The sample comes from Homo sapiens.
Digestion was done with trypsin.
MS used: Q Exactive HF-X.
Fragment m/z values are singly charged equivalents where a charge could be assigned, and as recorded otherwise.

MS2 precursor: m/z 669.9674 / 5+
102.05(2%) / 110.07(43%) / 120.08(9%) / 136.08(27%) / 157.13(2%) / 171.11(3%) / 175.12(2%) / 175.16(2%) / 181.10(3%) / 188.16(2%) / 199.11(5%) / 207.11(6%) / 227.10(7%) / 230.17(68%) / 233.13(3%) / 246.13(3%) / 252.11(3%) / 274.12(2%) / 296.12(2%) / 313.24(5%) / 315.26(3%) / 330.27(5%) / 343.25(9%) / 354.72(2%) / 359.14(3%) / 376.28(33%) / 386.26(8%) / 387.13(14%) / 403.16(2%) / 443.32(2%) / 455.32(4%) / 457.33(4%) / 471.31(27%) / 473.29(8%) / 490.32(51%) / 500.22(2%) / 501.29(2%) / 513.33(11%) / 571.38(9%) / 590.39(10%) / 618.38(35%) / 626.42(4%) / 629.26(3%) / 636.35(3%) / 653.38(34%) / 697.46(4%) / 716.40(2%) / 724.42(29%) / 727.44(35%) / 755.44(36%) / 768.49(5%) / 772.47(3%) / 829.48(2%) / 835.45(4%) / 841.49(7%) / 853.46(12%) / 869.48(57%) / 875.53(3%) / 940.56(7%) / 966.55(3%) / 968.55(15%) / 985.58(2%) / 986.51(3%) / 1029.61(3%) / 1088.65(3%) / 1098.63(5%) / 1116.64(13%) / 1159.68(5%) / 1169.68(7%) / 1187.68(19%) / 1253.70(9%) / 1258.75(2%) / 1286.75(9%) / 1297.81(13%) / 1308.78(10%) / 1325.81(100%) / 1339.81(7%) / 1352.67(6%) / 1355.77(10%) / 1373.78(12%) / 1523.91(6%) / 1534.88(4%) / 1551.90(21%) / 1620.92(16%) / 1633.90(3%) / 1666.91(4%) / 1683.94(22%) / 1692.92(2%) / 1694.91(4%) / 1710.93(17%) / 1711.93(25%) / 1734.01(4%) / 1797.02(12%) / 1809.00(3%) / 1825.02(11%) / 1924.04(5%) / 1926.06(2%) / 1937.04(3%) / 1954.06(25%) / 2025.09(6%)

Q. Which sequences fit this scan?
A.
#1 (tmt)-SSK(tmt)GGPGSAVSPYPTFNPSSDVAALHK(tmt) [high, 99%]

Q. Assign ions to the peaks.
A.
tag ion: 230.17
H immonium: 110.07
y1: 376.28
Y immonium: 136.08
b9: 1187.68
b8: 1116.64
b11: 1373.78
y2: 513.33
b11-H2O: 1355.77
b10: 1286.75
F immonium: 120.08
y10: 1253.70
y5: 768.49
b8-H2O: 1098.63
a9: 1159.68
y14-H2O: 1694.91
y4: 697.46
y3: 626.42
b7: 1029.61
a8: 1088.65
b13: 1633.90
b5: 875.53
a10: 1258.75

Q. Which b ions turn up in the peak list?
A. b5, b7, b8, b9, b10, b11 and b13.

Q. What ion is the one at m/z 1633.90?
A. The signal at m/z 1633.90 corresponds to b13, namely the first 13 residues (SSKGGPGSAVSPY), charge 1+.